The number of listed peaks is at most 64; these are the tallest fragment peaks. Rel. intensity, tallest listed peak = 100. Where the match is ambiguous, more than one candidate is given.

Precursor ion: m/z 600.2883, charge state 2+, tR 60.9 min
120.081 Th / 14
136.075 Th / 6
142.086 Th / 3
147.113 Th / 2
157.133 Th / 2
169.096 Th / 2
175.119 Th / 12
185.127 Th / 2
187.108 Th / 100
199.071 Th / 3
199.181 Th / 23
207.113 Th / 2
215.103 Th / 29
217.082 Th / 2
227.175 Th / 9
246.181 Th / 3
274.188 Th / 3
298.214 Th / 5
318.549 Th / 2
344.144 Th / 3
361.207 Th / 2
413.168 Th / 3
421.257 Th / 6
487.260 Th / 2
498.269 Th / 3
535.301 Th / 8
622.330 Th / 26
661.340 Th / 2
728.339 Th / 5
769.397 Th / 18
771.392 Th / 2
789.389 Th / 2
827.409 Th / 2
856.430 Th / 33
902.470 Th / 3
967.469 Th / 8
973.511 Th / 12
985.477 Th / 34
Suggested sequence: DVESFSNFVR
Reliability: 0.99
Next best: none close
Modifications: none
Calculated mass: 1198.5619 Da
Share of listed intensity explained: 76%
Cleavages seen: 8 of 9
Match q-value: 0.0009
Precursor neutral mass: 1198.562 Da
Fragment ions:
y1 175.119
y2 274.188
y3 421.257
y4 535.301
y5 622.330
y6 769.397
y7 856.430
y8 985.477
b2 215.103
b3 344.144
y8-H2O 967.469
b4-H2O 413.168
a2 187.108
internal ES-H2O 199.071
internal ES 217.082
imm(F) 120.081

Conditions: Enzymatic digestion was performed using trypsin. Source instrument: Q Exactive Plus.